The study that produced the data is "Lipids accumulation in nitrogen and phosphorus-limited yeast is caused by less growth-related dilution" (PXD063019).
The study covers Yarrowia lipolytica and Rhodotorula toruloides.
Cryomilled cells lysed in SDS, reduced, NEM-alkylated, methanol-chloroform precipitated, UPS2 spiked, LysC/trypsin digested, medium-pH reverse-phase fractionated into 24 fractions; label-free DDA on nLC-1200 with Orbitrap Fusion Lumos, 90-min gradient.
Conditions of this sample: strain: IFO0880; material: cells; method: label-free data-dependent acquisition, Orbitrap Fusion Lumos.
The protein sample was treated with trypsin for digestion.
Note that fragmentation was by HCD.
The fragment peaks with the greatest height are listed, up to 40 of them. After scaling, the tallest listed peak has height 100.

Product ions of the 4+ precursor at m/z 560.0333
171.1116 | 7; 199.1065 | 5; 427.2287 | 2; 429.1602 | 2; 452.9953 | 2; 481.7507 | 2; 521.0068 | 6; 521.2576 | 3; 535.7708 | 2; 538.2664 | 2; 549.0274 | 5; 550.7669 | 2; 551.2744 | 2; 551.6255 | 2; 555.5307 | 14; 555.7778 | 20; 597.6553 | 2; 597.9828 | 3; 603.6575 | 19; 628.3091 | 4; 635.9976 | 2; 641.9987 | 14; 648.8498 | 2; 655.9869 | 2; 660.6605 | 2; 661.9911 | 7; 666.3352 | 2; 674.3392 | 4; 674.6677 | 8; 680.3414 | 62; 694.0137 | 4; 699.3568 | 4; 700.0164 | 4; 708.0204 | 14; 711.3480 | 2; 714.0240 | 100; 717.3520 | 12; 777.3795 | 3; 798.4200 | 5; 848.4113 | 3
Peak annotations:
171.11: a(2)+
199.11: b(2)+
429.16: b(4)+
481.75: y(18)++++
535.77: y(20)++++
555.53: precursor-H2O++++
555.78: precursor-NH3++++
603.66: y(17)+++
642.00: y(18)+++
648.85: y(12)++
655.99: b(19)+++
680.34: y(19)+++
714.02: y(20)+++
798.42: y(15)++
848.41: b(17)++
Peptide: PTDDGRPTTSGGRPQTANRPR
ID confidence: 90%
Monoisotopic mass: 2236.1057 Da | Precursor error: -0.7 ppm | Share of listed intensity explained: 72% | Bond coverage: 8 of 20 | Cleavage: one end was not made by the enzyme